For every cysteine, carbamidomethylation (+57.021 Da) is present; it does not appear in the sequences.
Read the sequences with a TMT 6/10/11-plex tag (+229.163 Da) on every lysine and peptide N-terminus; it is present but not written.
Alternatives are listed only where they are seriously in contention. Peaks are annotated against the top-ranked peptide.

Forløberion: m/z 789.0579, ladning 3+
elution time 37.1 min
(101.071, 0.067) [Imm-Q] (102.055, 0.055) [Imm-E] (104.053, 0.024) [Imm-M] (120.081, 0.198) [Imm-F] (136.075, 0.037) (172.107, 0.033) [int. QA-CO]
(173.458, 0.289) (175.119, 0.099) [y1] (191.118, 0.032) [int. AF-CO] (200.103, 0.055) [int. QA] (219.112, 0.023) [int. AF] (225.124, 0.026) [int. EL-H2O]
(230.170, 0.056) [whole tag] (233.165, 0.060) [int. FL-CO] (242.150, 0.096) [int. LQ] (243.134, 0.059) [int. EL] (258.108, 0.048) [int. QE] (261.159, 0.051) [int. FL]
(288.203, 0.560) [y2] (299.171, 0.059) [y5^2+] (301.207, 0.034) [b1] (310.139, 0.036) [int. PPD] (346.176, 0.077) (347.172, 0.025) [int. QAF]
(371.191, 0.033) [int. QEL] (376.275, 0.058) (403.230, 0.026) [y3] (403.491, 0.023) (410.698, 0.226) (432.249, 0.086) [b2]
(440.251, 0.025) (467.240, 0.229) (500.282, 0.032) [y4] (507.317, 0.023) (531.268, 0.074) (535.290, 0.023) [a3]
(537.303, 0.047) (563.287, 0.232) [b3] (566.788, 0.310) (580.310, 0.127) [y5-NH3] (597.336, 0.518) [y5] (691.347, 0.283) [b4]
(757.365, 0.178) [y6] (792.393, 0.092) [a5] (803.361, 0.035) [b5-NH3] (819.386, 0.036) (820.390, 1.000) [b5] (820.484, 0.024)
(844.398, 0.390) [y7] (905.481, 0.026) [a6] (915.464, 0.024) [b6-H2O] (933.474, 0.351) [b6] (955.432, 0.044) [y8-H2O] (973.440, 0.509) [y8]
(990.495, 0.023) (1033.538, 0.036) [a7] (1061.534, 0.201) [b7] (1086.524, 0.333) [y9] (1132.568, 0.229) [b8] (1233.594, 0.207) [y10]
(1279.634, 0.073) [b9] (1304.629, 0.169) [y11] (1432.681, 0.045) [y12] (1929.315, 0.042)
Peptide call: AMMQELQAFLESCPPDLR 99%
Modified residues: only the fixed ones; Theoretical neutral mass: 2364.1479 Da; Error: +1.7 ppm; Cleavages seen: 17 of 17; From protein: AP-1 complex subunit gamma-like 2 (AP1G2, O75843); Residues: 381-398; Taxon: Homo sapiens; Precursor neutral mass: 2364.152 Da; Order not fixed by the main ion series: none

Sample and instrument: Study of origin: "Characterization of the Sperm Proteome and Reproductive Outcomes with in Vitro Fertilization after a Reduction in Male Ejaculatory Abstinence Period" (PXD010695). The sample comes from Homo sapiens. The study asks why semen from a short ejaculatory abstinence gives better sperm quality and IVF outcomes. Normal men gave a semen sample after 3–7 days of abstinence and a second one after 1–3 hours, and sperm proteomes and protein lysine modifications were compared between the two abstinence periods. The sample: material: sperm from semen; clinical group: normal. enzyme=trypsin. MS/MS on Orbitrap Fusion, fragmentation by HCD.